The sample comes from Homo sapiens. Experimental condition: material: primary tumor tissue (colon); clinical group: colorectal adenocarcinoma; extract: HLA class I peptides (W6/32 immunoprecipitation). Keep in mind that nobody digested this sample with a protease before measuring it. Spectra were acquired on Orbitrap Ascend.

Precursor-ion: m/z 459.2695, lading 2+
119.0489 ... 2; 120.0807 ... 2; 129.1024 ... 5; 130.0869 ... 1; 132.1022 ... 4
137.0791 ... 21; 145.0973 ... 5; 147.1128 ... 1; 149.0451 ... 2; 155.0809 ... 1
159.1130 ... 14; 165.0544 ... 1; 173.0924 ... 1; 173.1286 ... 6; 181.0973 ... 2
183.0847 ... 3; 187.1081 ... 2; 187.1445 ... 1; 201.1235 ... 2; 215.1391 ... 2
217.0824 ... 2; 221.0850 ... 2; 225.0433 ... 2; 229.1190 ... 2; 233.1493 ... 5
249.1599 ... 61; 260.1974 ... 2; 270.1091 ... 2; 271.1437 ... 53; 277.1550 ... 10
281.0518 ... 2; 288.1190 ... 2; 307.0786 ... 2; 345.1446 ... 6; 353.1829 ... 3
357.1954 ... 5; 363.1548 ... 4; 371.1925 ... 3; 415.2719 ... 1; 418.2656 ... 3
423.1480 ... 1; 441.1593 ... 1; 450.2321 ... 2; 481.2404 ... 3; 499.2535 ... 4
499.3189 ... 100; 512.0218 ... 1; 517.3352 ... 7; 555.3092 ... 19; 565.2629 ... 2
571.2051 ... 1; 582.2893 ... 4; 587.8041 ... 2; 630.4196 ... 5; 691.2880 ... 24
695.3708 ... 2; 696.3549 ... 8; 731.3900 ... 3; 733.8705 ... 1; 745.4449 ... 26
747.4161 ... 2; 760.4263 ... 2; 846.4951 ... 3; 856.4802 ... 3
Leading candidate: ATDIVTGLK
Certainty: confident
Molecular formula: C40H72N10O14 | Calculated mass: 916.5229 Da | Cleavages seen: 7 of 8 | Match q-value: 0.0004 | Source protein: NADPH oxidase 1 (NOX1, Q9Y5S8) | Location: 492-500 | Neutral mass: 916.524 Da | Stretches of unproven order: T6-G7
Fragment ions:
ion	m/z
y7	745.4449
y5	517.3352
y1-H2O	129.1024
a2	145.0973
y6	630.4196
y8	846.4951
y4	418.2656
y4-NH3 2+	201.1235
b3	288.1190
b3-H2O	270.1091
y2	260.1974
y1	147.1128
b2	173.0924
y1-NH3	130.0869
b2-H2O	155.0809